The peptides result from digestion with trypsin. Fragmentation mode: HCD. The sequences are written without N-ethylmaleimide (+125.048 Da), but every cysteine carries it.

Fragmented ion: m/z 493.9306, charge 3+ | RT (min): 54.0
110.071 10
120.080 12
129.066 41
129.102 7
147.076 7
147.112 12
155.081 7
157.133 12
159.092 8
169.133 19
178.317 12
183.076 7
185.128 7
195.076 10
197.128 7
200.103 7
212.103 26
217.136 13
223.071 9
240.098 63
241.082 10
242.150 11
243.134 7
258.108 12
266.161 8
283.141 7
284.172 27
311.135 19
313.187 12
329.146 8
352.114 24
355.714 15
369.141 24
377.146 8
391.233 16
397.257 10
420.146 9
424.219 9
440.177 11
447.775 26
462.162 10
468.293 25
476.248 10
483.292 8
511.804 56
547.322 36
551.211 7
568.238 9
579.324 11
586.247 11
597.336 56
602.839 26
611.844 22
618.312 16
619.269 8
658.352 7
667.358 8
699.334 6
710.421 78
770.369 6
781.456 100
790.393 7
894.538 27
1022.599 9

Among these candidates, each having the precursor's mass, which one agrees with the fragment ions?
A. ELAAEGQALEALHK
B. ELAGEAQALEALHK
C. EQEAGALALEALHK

The peptide is EQEAGALALEALHK (C). Matched b and y ions stand at 12 for A, 12 for B and 20 for C.

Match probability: 0.99
Assigned peaks: {"110.07": "imm. H", "129.07": "internal AG", "129.10": "y1-H2O", "147.11": "y1", "157.13": "internal AL-CO", "185.13": "internal AL", "200.10": "internal AGA", "240.10": "b2-H2O", "241.08": "b2-NH3", "242.15": "internal GAL", "243.13": "internal LE", "258.11": "b2", "266.16": "y2-H2O", "284.17": "y2", "311.14": "internal QEA-H2O", "313.19": "internal AGAL", "329.15": "internal QEA", "355.71": "y6++", "369.14": "b3-H2O", "391.23": "y7++", "397.26": "y3", "440.18": "b4-H2O", "447.78": "y8++", "468.29": "y4", "483.29": "y9++", "511.80": "y10++", "547.32": "y11++", "568.24": "b6-H2O", "579.32": "y5-H2O", "586.25": "b6", "597.34": "y5", "602.84": "y12-H2O++", "611.84": "y12++", "667.36": "y13-NH3++", "699.33": "b7", "710.42": "y6", "770.37": "b8", "781.46": "y7", "894.54": "y8", "1022.60": "y10"}